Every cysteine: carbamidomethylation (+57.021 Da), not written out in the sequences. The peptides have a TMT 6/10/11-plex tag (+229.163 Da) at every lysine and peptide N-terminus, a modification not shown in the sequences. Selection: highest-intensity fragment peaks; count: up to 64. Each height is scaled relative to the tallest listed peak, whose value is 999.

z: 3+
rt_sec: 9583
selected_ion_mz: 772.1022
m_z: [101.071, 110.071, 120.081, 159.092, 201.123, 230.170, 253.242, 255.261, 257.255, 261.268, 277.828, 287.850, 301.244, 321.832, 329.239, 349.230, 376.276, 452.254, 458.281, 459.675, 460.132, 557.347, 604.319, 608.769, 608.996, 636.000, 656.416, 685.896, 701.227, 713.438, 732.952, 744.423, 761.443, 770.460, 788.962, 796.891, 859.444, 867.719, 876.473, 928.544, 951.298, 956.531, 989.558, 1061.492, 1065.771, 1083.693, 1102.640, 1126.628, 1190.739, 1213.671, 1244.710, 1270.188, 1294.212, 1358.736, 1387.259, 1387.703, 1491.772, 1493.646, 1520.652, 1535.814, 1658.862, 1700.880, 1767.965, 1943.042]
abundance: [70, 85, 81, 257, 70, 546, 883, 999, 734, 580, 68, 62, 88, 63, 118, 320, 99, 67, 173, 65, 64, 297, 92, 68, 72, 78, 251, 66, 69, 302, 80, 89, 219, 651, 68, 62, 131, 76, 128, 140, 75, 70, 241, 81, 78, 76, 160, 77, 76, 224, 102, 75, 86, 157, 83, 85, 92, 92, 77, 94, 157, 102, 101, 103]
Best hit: VEVVGGWQQILDNKDR (99%)
Molecular formula: C97[13C]8H170N26[15N]2O30
Calculated mass: 2313.2847 Da
Bond coverage: 11 of 15
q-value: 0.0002
From protein: Filamin (MGAL_10B000650, A0A8B6DL76)
Location: 1639-1654
Species: Mytilus galloprovincialis
Observed mass: 2313.285 Da
Residues the ladder does not order: N13-R16
Assigned peaks: 761.443 y4; 876.473 y5; 989.558 y6; 1102.640 y7; 1658.862 y12; 329.239 b1; 458.281 b2; 557.347 b3; 656.416 b4; 713.438 b5; 770.460 b6; 956.531 b7; 744.423 y4-NH3; 859.444 y5-NH3; 1213.671 y8-NH3; 301.244 a1; 928.544 a7; 101.071 imm Q; 159.092 imm W; 230.170 cleaved tag

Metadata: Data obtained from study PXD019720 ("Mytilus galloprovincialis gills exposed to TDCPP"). Organism: Mytilus galloprovincialis. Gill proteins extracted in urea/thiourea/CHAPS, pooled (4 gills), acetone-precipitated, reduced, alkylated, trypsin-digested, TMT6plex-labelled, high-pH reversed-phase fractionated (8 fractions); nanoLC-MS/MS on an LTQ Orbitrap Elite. Recorded for this sample: run type: fraction series; material: gills; mixed conditions: control, solvent control (acetone) and TDCPP 10 µg/L at 7 and 28 days; extract: high pH reversed-phase peptide fraction; fraction: fraction 6. Digestion enzyme: trypsin. The instrument in this experiment was LTQ Orbitrap Elite.